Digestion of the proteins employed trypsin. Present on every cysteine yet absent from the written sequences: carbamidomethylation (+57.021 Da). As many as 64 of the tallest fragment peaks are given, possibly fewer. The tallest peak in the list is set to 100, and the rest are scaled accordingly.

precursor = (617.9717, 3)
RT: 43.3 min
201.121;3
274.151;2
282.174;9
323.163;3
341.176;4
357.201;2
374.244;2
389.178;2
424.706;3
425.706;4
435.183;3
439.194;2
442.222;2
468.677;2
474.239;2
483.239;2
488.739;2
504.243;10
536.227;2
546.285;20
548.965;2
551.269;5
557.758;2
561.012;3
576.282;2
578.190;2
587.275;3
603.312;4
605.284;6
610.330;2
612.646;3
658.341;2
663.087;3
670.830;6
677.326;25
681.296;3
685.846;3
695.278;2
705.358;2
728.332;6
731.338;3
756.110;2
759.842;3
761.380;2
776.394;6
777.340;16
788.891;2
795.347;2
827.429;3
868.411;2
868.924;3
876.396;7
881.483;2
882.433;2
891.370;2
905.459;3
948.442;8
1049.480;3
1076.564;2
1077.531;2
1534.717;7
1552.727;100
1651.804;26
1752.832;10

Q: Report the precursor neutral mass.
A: 1850.893 Da [(m/z − 1.00728) × 3].

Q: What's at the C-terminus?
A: It is lysine (K).

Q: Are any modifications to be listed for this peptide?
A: None.

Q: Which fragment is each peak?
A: 374.244 (y3) | 546.285 (y5) | 677.326 (y6) | 776.394 (y7) | 948.442 (y9) | 1049.480 (y10) | 670.830 (y12^2+) | 728.332 (y13^2+) | 1552.727 (y14) | 1651.804 (y15) | 551.269 (y15^3+) | 1752.832 (y16) | 201.121 (b2) | 1534.717 (y14-H2O) | 868.411 (y16-NH3^2+) | 731.338 (b14-NH3^2+) | 504.243 (int(PDKY))

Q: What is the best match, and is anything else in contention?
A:
* VTVPDKYTGDVMGDLNK - near certain